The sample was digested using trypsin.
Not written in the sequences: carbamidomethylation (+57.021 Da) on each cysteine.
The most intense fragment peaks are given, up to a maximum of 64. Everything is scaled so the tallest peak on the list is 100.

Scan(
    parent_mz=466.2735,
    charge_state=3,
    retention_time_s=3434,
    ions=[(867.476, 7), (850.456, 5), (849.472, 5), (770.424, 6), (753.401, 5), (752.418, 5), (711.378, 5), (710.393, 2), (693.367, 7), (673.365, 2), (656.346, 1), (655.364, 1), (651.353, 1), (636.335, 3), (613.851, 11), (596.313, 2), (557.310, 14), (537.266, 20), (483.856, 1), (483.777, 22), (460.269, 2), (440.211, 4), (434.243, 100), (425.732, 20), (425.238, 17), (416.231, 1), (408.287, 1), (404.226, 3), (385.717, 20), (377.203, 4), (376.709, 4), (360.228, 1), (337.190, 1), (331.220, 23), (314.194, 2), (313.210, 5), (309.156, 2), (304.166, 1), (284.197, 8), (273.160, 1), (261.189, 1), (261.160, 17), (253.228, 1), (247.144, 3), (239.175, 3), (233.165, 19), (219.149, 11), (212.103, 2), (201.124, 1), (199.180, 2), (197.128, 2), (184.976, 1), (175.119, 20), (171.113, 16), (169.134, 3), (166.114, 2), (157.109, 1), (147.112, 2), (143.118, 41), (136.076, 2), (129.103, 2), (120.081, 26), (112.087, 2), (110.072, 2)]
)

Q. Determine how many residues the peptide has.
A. Number of residues: 12.

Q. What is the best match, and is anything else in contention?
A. GLLFVPPNIDRR
Confidence: near certain

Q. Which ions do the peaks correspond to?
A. imm R-NH3 = 112.087 | imm F = 120.081 | a2 = 143.118 | y1-H2O = 157.109 | y2++ = 166.114 | internal-VP-CO = 169.134 | b2 = 171.113 | y1 = 175.119 | internal-VP = 197.128 | internal-PN = 212.103 | internal-FV-CO = 219.149 | internal-LF-CO = 233.165 | internal-FV = 247.144 | internal-LF = 261.160 | b3 = 284.197 | internal-PPN = 309.156 | y2-H2O = 313.210 | y2-NH3 = 314.194 | y2 = 331.220 | y5++ = 337.190 | internal-LFV = 360.228 | y6-H2O++ = 376.709 | y6-NH3++ = 377.203 | y6++ = 385.717 | y7-H2O++ = 425.238 | y7-NH3++ = 425.732 | y7++ = 434.243 | internal-PNID = 440.211 | precursor-H2O+++ = 460.269 | y8++ = 483.777 | internal-PPNID = 537.266 | y9++ = 557.310 | internal-PNIDR = 596.313 | y10++ = 613.851 | y5-H2O = 655.364 | y5-NH3 = 656.346 | internal-PPNIDR = 693.367 | y6-H2O = 752.418 | y6-NH3 = 753.401 | y6 = 770.424 | y7-H2O = 849.472 | y7-NH3 = 850.456 | y7 = 867.476

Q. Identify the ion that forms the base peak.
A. The peak at m/z 434.243 is y7++: the last 7 residues (PPNIDRR), charge 2+.

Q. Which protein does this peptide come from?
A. Leucine-rich repeat and fibronectin type-III domain-containing protein 5 (Lrfn5, Q8BXA0, Mus musculus), residues 41 to 52; it is shared, with other genes numbering 1.

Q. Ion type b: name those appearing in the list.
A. b2 and b3.

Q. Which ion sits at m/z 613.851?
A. Identity of m/z 613.851: y10++ - the last 10 residues (LFVPPNIDRR), charge 2+.